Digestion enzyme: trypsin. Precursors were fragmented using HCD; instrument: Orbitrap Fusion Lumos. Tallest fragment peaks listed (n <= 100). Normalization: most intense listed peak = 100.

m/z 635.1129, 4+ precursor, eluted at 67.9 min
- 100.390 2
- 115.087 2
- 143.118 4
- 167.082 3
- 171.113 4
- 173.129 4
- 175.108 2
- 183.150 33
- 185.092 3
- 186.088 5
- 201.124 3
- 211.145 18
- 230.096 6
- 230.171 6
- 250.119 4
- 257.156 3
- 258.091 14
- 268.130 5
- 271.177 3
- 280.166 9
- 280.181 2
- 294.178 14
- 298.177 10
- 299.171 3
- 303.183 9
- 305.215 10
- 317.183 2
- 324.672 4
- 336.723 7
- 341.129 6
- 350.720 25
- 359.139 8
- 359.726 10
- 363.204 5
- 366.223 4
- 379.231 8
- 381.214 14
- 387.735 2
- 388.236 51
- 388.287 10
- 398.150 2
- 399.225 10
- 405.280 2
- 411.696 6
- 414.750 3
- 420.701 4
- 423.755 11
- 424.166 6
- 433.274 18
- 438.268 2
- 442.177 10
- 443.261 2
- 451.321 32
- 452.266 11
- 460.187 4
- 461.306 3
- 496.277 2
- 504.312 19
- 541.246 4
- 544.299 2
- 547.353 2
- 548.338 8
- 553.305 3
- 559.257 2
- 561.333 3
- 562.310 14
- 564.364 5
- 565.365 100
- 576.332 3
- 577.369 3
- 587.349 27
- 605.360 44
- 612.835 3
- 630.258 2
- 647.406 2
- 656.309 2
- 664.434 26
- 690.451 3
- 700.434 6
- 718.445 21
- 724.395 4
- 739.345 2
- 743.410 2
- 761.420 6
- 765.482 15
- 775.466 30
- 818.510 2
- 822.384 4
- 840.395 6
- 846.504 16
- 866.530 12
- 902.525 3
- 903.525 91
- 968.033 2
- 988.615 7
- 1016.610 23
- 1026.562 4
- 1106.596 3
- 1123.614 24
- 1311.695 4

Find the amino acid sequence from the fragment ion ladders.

The 4+ precursor ion, m/z 635.1129, has neutral mass 2536.422 Da.

From the C-terminus, the y series, with water plus one proton (19.018) as its origin:
y1 451.321: +432.303 = K(+304.21)
y2 565.365: +114.044 = N
y3 664.434: +99.069 = V
y4 765.482: +101.048 = T
y5 866.530: +101.048 = T
y6 1026.562: +160.032 = C(+57.02)
y7 1123.614: +97.052 = P
y9 1311.695: +188.081 = a gap that may be G + M, or S + T (this step gives no order)
Spacing between the final y ion and MH+: 1225.73 = an open gap

b ladder (N-terminus first), start = proton (1.007):
b1 433.274: +432.267 = Q with the terminal +304.21
b2 504.312: +71.038 = A
b3 605.360: +101.048 = T
b4 718.445: +113.085 = L/I
b5 775.466: +57.021 = G
b6 846.504: +71.038 = A
b7 903.525: +57.021 = G
b8 1016.610: +113.085 = L/I

Given the precursor mass, the b ion at 1016.610 and the y ion at 1311.695 break bonds that are 210.13 apart: a gap that may be L/I + P (this step gives no order)

What the steps support is [TMTpro]-QATLGAGL{210.13}{188.081}PC[Carbamidomethyl]TTVNK[TMTpro]; they leave the rest open. Leu and Ile weigh the same, so both are written L.

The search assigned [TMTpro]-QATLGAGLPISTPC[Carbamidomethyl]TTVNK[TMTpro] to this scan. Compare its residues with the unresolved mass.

PI weighs 210.137, for the gap of 210.13.
ST weighs 188.080, for the gap of 188.081.
Its calculated mass is 2536.418 Da, and the precursor gives 2536.422.

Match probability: 99%
Fragment ions:
| m/z | ion |
|---|---|
| 451.321 | y1 |
| 565.365 | y2 |
| 664.434 | y3 |
| 765.482 | y4 |
| 866.530 | y5 |
| 1026.562 | y6 |
| 1123.614 | y7 |
| 562.310 | y7^2 |
| 612.835 | y8^2 |
| 1311.695 | y9 |
| 761.420 | y11^2 |
| 433.274 | b1 |
| 504.312 | b2 |
| 605.360 | b3 |
| 718.445 | b4 |
| 775.466 | b5 |
| 846.504 | b6 |
| 903.525 | b7 |
| 1016.610 | b8 |
| 547.353 | y2-H2O |
| 548.338 | y2-NH3 |
| 647.406 | y3-NH3 |
| 1106.596 | y7-NH3 |
| 553.305 | y7-H2O^2 |
| 587.349 | b3-H2O |
| 700.434 | b4-H2O |
| 405.280 | a1 |
| 577.369 | a3 |
| 690.451 | a4 |
| 818.510 | a6 |
| 988.615 | a8 |
| 143.118 | int. LG-CO |
| 171.113 | int. LG |
| 173.129 | int. IS-CO |
| 183.150 | int. LP-CO |
| 186.088 | int. GAG |
| 201.124 | int. IS |
| 211.145 | int. LP |
| 230.096 | int. PC[Carbamidomethyl]-CO |
| 258.091 | int. PC[Carbamidomethyl] |
| 280.166 | int. PIS-H2O |
| 298.177 | int. PIS |
| 299.171 | int. LGAG |
| 341.129 | int. TPC[Carbamidomethyl]-H2O |
| 359.139 | int. TPC[Carbamidomethyl] |
| 399.225 | int. PIST |
| 460.187 | int. TPC[Carbamidomethyl]T |
| 496.277 | int. PISTP |
| 559.257 | int. PC[Carbamidomethyl]TTV |
| 656.309 | int. PISTPC[Carbamidomethyl] |
| 305.215 | intact tag |